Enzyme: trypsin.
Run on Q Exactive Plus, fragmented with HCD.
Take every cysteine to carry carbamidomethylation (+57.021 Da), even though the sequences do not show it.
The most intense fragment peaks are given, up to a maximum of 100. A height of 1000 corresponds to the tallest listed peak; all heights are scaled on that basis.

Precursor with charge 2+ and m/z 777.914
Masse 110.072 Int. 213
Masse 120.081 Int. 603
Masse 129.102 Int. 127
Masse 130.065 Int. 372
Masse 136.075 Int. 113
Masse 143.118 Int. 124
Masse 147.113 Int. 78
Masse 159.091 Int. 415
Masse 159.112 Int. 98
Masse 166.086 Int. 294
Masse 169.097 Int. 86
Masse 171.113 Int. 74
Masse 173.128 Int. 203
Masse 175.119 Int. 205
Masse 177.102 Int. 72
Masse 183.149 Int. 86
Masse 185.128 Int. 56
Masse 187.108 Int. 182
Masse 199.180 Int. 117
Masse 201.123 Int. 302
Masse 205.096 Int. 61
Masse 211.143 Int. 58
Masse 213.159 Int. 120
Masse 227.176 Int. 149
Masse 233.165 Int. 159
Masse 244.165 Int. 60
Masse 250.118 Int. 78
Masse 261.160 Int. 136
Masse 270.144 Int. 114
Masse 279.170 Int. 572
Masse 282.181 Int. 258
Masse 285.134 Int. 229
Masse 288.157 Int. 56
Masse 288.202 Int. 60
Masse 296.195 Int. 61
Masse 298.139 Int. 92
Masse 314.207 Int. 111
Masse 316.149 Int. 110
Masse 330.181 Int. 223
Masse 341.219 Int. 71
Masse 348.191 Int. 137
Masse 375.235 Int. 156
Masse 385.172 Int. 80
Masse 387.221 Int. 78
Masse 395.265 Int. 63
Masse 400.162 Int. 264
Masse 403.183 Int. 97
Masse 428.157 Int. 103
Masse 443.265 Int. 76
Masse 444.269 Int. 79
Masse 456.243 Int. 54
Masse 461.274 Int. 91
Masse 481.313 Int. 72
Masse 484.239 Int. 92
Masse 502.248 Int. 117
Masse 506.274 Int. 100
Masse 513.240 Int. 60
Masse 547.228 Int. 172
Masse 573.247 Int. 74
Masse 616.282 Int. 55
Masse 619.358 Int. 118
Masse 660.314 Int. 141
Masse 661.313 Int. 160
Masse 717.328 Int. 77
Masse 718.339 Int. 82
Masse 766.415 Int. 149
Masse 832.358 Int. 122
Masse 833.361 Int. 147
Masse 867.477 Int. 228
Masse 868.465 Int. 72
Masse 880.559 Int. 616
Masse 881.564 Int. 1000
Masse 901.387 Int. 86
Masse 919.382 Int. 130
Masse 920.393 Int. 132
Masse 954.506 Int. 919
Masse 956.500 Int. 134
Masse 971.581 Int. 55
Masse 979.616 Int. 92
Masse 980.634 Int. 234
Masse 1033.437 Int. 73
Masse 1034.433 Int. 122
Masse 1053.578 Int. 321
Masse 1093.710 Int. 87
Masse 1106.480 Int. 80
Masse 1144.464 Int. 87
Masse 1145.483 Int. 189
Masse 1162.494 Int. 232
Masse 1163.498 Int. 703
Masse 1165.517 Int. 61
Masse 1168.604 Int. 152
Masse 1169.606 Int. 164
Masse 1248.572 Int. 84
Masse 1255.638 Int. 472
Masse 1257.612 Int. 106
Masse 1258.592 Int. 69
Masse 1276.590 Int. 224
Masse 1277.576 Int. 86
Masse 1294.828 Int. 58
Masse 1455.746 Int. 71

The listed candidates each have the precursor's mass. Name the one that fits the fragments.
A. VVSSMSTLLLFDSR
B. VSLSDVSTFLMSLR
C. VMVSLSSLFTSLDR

B: VSLSDVSTFLMSLR. The b and y ion matches total 2 for A, 15 for B and 3 for C.

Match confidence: confident, 99%
Matched peaks:
y1 175.119
y2 288.202
y3 375.235
y4 506.274
y5 619.358
y6 766.415
y7 867.477
y8 954.506
y9 1053.578
y10 1168.604
y11 1255.638
y13 1455.746
b2 187.108
b4 387.221
b5 502.248
b2-H2O 169.097
b3-H2O 282.181
b5-H2O 484.239
a2 159.112
SLS-H2O internal 270.144
SLS internal 288.157
LSD-H2O internal 298.139
LSD internal 316.149
SLSD internal 403.183
immonium F 120.081
y10 isotope 1169.606